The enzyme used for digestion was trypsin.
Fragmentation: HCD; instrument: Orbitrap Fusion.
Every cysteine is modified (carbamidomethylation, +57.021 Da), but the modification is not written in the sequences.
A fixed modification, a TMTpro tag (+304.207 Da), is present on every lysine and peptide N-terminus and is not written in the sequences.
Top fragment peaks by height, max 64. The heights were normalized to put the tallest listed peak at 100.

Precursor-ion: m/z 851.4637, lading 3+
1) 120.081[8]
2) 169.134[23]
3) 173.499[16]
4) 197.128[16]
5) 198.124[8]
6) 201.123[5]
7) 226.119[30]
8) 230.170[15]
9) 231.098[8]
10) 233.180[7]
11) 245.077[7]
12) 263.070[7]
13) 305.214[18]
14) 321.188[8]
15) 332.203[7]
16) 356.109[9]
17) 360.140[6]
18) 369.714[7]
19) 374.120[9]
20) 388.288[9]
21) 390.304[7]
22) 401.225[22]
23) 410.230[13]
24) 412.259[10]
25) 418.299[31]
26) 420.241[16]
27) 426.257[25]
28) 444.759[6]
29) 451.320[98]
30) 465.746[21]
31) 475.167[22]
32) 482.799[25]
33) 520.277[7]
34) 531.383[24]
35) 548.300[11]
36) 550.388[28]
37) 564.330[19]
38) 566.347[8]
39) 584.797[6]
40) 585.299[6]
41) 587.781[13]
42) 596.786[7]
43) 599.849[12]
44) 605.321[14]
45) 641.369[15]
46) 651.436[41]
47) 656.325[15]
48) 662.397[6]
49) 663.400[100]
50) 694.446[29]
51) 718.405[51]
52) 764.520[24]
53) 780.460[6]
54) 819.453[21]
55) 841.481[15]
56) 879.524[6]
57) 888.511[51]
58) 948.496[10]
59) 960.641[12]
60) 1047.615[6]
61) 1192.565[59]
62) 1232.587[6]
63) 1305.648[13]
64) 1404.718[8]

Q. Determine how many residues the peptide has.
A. A total of 17 residues.

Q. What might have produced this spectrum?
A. DQGLTEEDIVFLPQPDK, probability 99%

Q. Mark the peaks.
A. 663.40 [y3]; 451.32 [y1]; 1192.57 [b8]; 718.41 [b4]; 888.51 [y5]; 226.12 [PQ internal]; 475.17 [TEED internal]; 819.45 [b5]; 305.21 [whole tag]; 420.24 [b1]; 605.32 [b3]; 1305.65 [b9]; 548.30 [b2]; 948.50 [b6]; 356.11 [EED-H2O internal]; 374.12 [EED internal]; 231.10 [TE internal]; 566.35 [y2]; 198.12 [PQ-CO internal]; 120.08 [F immonium]; 1404.72 [b10]; 332.20 [y3++]; 245.08 [ED internal]; 444.76 [y5++]; 360.14 [TEE internal]

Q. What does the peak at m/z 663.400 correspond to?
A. The annotation at m/z 663.400 is y3, which stands for the last 3 residues (PDK), charge 1+.

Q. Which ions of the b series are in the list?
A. b1, b2, b3, b4, b5, b6, b8, b9 and b10.

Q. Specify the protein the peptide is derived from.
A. Prostaglandin-H2 D-isomerase (Ptgds, P22057), residues 169 to 185.

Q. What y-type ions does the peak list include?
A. y1, y2, y3 and y5.